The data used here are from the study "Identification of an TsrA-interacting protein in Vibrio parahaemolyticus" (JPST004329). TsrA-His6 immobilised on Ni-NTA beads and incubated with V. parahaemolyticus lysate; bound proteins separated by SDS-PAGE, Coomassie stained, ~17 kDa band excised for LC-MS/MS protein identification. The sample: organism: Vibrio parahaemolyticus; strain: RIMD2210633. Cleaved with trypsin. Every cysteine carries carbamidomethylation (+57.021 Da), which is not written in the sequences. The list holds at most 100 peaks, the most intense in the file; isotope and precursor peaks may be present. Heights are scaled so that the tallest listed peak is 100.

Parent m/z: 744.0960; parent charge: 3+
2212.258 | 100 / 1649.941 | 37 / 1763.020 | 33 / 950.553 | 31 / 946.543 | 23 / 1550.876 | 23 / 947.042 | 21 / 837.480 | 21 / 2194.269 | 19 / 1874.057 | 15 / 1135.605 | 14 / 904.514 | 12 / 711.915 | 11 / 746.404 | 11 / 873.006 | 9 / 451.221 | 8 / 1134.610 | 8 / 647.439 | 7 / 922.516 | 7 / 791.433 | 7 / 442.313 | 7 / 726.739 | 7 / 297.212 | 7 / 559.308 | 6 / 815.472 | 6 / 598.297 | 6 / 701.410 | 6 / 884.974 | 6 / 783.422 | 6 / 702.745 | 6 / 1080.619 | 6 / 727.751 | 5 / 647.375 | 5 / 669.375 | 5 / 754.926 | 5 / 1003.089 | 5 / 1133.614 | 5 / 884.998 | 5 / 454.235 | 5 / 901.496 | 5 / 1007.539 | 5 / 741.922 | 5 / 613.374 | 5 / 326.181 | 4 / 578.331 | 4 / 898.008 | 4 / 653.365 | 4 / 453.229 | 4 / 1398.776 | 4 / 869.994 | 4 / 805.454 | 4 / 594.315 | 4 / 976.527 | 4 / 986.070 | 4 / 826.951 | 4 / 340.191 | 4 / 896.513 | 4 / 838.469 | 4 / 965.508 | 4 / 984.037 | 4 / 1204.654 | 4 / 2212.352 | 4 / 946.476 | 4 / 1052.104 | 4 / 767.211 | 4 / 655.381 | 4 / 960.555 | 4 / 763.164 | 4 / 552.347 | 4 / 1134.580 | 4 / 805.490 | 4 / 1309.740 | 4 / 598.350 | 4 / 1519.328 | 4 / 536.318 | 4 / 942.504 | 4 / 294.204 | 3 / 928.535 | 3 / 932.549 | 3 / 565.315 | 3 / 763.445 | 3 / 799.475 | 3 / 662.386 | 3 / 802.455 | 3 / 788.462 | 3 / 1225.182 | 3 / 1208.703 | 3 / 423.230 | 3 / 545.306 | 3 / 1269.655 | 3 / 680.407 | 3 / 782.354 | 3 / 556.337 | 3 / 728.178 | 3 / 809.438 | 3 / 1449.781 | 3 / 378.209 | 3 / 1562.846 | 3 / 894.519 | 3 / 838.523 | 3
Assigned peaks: {"837.48": "y7", "950.55": "y8", "1550.88": "y13", "1649.94": "y14", "1763.02": "y15", "946.54": "y16(2+)", "1003.09": "y17(2+)", "701.41": "y18(3+)", "680.41": "b6", "809.44": "b7", "922.52": "b8", "754.93": "b13(2+)", "942.50": "b16(2+)", "932.55": "y8-H2O", "873.01": "y15-H2O(2+)", "1874.06": "y16-H2O", "451.22": "b4-NH3", "662.39": "b6-H2O", "791.43": "b7-H2O", "904.51": "b8-H2O", "1134.61": "b10-H2O", "1135.61": "b10-NH3", "746.40": "b13-NH3(2+)", "802.46": "b14-H2O(2+)", "984.04": "b17-H2O(2+)", "340.19": "int(PLE)", "947.04": "y16(2+) 13C"}
Match: QPLELVELTEKLDLYVTVK - 0.99
Modified residues: none | Chemical formula: C103H172N22O32 | Error: +6.9 ppm | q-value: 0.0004 | Measured neutral mass: 2229.266 Da